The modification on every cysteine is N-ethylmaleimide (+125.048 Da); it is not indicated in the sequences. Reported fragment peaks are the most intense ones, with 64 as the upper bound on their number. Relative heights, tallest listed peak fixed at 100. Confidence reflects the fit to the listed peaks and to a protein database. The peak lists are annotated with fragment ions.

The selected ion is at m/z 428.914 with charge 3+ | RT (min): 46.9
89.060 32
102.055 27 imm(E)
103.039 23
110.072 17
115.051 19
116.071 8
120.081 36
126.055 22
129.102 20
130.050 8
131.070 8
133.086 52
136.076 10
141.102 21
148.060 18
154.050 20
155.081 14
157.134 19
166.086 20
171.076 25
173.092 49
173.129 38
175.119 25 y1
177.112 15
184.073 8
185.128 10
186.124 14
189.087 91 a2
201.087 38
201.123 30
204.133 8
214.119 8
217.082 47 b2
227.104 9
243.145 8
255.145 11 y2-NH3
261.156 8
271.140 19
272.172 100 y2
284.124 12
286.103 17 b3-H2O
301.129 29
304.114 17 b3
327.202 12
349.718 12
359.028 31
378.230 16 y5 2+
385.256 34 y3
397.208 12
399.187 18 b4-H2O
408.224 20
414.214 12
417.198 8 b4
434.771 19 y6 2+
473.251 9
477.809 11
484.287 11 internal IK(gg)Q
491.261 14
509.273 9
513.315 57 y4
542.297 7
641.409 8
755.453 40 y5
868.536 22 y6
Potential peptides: {"SESLIK(gg)QIPR": 0.99}
PTMs: a diglycine remnant of ubiquitin on K6
Theoretical neutral mass: 1283.7197 Da
Cleavages seen: 8 of 9
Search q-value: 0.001
Neutral mass: 1283.720 Da
Residues the ladder does not order: S1-E2

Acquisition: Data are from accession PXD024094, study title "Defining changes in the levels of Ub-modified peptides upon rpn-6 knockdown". Material from Caenorhabditis elegans was analysed. The sample: material: whole worms; genotype: wild type; time: day 5 of adulthood; extract: diGly (K-ε-GG) peptide enrichment; treatment: rpn-6 RNAi. Digested with trypsin. The measurements used Q Exactive HF as the mass spectrometer and HCD for fragmentation.